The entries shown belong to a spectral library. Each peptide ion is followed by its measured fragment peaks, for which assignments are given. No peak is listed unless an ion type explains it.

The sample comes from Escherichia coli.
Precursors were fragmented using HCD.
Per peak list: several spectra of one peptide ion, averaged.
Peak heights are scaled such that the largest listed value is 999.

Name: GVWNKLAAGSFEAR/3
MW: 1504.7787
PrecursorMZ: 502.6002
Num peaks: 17
120.081 262 immonium F
129.102 999 a2
157.097 135 b2
159.092 410 immonium W
175.119 200 y1
243.145 82 int(NK)
246.156 253 y2
301.129 86 int(WN)
375.199 176 y3
522.267 159 y4
525.287 63 y10^2
542.308 61 int(WNKL)
609.299 119 y5
666.320 332 y6
737.358 254 y7
808.395 345 y8
921.479 224 y9
Match probability: 99%